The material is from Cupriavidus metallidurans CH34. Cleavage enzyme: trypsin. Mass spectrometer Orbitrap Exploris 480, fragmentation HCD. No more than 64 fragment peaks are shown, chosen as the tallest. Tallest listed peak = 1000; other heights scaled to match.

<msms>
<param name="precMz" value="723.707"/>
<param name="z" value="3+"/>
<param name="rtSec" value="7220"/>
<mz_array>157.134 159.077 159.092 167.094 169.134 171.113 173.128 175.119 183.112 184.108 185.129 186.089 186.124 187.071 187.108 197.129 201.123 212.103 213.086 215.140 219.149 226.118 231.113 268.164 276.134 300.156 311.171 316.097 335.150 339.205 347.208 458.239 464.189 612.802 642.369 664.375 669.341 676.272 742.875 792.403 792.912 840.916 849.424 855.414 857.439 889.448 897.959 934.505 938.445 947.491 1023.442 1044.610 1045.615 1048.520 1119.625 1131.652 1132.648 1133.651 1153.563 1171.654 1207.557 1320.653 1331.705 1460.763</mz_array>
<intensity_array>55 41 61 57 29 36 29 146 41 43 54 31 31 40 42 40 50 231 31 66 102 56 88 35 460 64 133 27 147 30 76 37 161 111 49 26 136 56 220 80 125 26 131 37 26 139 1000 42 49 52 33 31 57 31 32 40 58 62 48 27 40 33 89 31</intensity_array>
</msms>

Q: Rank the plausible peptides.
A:
#1 AGFVPNVFLALAHRPDEC[Carbamidomethyl]R (99%)

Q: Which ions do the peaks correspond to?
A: 897.96 is y15(2+) | 276.13 is b3 | 212.10 is internal-PN | 742.88 is y12(2+) | 464.19 is y3 | 335.15 is y2 | 175.12 is y1 | 889.45 is y15-NH3(2+) | 669.34 is y11(2+) | 311.17 is internal-VPN | 849.42 is y14(2+) | 792.91 is y13(2+)+i | 612.80 is y10(2+) | 792.40 is y13(2+) | 676.27 is y5 | 157.13 is internal-LA-CO | 185.13 is internal-LA | 947.49 is y16(2+) | 1153.56 is y9 | 184.11 is internal-PN-CO | 1207.56 is y10-NH3 | 197.13 is internal-VP | 458.24 is internal-FVPN | 1023.44 is y8-NH3 | 1320.65 is y11-NH3 | 213.09 is internal-PD | 169.13 is internal-VP-CO | 840.92 is y14-NH3(2+)

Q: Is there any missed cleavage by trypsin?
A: None were missed.